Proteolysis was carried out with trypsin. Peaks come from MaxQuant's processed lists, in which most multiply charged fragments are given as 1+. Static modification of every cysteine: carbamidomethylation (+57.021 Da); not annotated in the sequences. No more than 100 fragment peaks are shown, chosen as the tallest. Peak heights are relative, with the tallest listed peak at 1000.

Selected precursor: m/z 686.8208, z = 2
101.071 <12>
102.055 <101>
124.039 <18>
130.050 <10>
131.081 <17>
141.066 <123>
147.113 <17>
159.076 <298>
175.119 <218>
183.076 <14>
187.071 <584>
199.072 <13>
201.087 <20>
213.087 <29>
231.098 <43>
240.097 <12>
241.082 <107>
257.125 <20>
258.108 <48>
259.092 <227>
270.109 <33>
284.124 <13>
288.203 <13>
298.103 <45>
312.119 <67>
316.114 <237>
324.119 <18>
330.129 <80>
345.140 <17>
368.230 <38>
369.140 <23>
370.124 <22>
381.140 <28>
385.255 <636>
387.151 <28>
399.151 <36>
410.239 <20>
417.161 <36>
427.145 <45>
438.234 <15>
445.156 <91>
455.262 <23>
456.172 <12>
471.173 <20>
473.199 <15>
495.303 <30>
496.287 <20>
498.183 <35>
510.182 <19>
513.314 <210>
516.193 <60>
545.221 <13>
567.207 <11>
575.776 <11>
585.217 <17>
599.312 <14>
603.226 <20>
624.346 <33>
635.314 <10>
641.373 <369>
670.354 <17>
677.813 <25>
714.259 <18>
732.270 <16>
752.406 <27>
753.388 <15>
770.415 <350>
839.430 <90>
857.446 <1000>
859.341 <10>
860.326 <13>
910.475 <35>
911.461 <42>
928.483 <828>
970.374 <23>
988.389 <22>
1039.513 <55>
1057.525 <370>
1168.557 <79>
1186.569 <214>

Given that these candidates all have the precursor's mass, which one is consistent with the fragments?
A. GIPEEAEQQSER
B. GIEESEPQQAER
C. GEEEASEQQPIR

C, namely GEEEASEQQPIR.

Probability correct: 0.99
Fragment annotation: immonium Q = 101.071, immonium E = 102.055, a(2) = 159.076, y(1) = 175.119, int EA-H2O = 183.076, b(2) = 187.071, int EA = 201.087, int EE-CO = 231.098, int EQ-H2O = 240.097, int EE-H2O = 241.082, int QQ = 257.125, int EQ = 258.108, int EE = 259.092, y(2) = 288.203, b(3)-H2O = 298.103, int EEA-H2O = 312.119, b(3) = 316.114, int EEA = 330.129, int SEQ = 345.140, y(3)-NH3 = 368.230, y(3) = 385.255, a(4) = 417.161, b(4)-H2O = 427.145, b(4) = 445.156, int SEQQ = 473.199, y(4)-H2O = 495.303, y(4)-NH3 = 496.287, b(5)-H2O = 498.183, y(4) = 513.314, b(5) = 516.193, b(6)-H2O = 585.217, b(6) = 603.226, y(5)-NH3 = 624.346, y(5) = 641.373, precursor-H2O^2 = 677.813, b(7)-H2O = 714.259, b(7) = 732.270, y(6)-H2O = 752.406, y(6)-NH3 = 753.388, y(6) = 770.415, y(7)-H2O = 839.430, y(7) = 857.446, b(8) = 860.326, y(8)-H2O = 910.475, y(8)-NH3 = 911.461, y(8) = 928.483, b(9)-H2O = 970.374, b(9) = 988.389, y(9)-H2O = 1039.513, y(9) = 1057.525, y(10)-H2O = 1168.557, y(10) = 1186.569